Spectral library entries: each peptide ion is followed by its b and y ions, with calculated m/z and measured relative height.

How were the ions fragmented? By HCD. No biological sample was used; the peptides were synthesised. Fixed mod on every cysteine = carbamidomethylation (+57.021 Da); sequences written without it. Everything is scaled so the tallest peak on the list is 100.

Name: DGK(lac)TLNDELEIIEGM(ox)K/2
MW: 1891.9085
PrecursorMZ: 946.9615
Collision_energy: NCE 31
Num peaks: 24
147.113 20 y1
173.056 6 b2
294.148 4 y2
351.170 36 y3
373.172 100 b3
474.219 29 b4
480.212 31 y4
587.304 18 b5
593.296 29 y5
701.346 5 b6
706.380 16 y6
800.391 1 b14++
835.423 19 y7
873.909 1 b15++
945.416 3 b8
948.507 9 y8
1058.500 2 b9
1077.550 6 y9
1187.543 2 b10
1192.577 19 y10
1306.620 28 y11
1413.711 1 b12
1419.704 14 y12
1520.751 7 y13

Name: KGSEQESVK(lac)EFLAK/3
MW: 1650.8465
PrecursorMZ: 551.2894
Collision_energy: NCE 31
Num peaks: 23
147.113 100 y1
186.124 11 b2
218.150 21 y2
265.632 2 b5++
304.176 5 y5++
331.234 14 y3
373.669 5 b7++
404.234 26 y6++
453.768 10 y7++
478.302 14 y4
523.262 25 b9++
530.257 27 b5
587.783 7 b10++
607.345 32 y5
659.299 38 b6
661.317 2 b11++
746.332 24 b7
807.461 61 y6
845.400 27 b8
906.529 6 y7
993.562 14 y8
1122.604 2 y9
1321.627 2 b11

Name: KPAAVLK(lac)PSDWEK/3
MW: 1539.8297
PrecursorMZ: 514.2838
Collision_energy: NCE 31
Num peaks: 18
147.113 19 y1
226.155 3 b2
276.155 10 y2
297.192 3 b3
368.229 10 b4
381.177 35 y6++
390.753 3 b7++
462.235 16 y3
467.298 32 b5
481.235 1 y7++
577.262 7 y4
580.382 35 b6
587.311 2 y9++
664.294 17 y5
761.346 100 y6
780.498 8 b7
961.463 3 y7
1074.547 1 y8

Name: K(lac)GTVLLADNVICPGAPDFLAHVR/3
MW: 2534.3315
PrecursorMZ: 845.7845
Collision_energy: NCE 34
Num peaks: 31
175.119 8 y1
258.145 13 b2
274.187 4 y2
342.718 1 b6++
359.193 15 b3
378.237 1 b7++
411.246 6 y3
458.261 4 b4
477.761 14 y8++
482.283 10 y4
492.772 1 b9++
541.791 2 y10++
542.306 7 b10++
571.345 9 b5
590.317 12 y11++
595.367 6 y5
684.429 12 b6
726.874 1 y13++
742.436 30 y6
755.466 5 b7
755.900 1 b14++
857.463 7 y7
870.493 8 b8
954.516 80 y8
984.536 15 b9
1025.553 6 y9
1082.574 18 y10
1083.604 25 b10
1179.627 100 y11
1196.688 3 b11
1510.793 11 b14

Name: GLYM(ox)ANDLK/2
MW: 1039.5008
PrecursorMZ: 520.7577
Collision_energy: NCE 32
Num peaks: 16
147.113 52 y1
171.113 43 b2
260.197 95 y2
334.176 29 b3
354.173 7 y6++
375.224 18 y3
435.705 47 y7++
481.212 2 b4
489.267 31 y4
492.247 7 y8++
552.249 1 b5
560.304 100 y5
666.292 1 b6
707.339 71 y6
781.319 1 b7
870.403 90 y7

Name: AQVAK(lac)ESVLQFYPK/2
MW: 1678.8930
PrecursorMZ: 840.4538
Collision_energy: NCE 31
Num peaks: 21
147.113 33 y1
200.103 100 b2
244.166 49 y2
299.171 34 b3
370.208 13 b4
407.229 16 y3
554.297 16 y4
570.325 7 b5
637.343 2 b11++
655.853 3 y10++
682.356 17 y5
767.401 2 b13++
795.440 11 y6
894.508 9 y7
981.540 24 y8
1110.583 28 y9
1273.679 2 b11
1310.699 14 y10
1381.736 14 y11
1480.805 11 y12
1533.795 1 b13

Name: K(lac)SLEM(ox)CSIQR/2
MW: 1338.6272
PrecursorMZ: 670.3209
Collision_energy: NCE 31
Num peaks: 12
175.119 87 y1
288.155 100 b2
303.178 64 y2
401.239 53 b3
405.683 8 y6++
416.262 14 y3
462.694 2 b7++
503.294 50 y4
530.282 29 b4
583.265 8 b9++
663.324 25 y5
677.317 18 b5

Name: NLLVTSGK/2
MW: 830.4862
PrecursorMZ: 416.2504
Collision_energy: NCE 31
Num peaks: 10
147.113 21 y1
204.134 10 y2
228.134 38 b2
291.166 23 y3
302.687 1 y6++
341.218 9 b3
392.214 43 y4
491.282 66 y5
604.366 100 y6
717.451 3 y7

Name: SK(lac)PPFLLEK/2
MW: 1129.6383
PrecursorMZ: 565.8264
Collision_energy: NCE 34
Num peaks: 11
147.113 10 y1
276.155 4 y2
288.155 21 b2
373.726 5 y6++
385.208 3 b3
389.239 2 y3
422.252 18 y7++
502.324 3 y4
649.392 2 y5
746.445 17 y6
843.497 100 y7

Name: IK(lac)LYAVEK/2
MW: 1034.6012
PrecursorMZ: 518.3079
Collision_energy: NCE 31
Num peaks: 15
147.113 20 y1
276.155 25 y2
314.207 55 b2
375.224 12 y3
427.292 11 b3
445.255 1 b7++
446.261 20 y4
461.766 13 y7++
590.355 1 b4
609.324 35 y5
661.392 3 b5
722.408 100 y6
760.460 4 b6
889.503 1 b7
922.524 36 y7

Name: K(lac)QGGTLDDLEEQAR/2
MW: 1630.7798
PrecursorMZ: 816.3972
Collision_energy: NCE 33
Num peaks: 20
175.119 8 y1
246.156 4 y2
329.182 27 b2
374.215 8 y3
386.203 6 b3
443.225 2 b4
444.209 1 b8++
503.257 11 y4
544.273 1 b5
632.300 8 y5
716.339 1 y13++
745.384 23 y6
772.384 1 b7
860.411 20 y7
975.438 26 y8
1088.522 17 y9
1189.570 10 y10
1246.591 14 y11
1303.612 100 y12
1431.671 7 y13

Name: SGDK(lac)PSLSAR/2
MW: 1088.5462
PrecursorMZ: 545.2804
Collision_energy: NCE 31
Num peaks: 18
145.061 5 b2
175.119 5 y1
246.156 2 y2
260.088 7 b3
315.682 4 y6++
333.188 7 y3
415.740 8 y7++
446.272 3 y4
460.204 9 b4
501.764 1 y9++
533.304 8 y5
557.257 1 b5
630.357 100 y6
644.289 1 b6
830.473 5 y7
844.405 1 b8
945.500 2 y8
1002.521 1 y9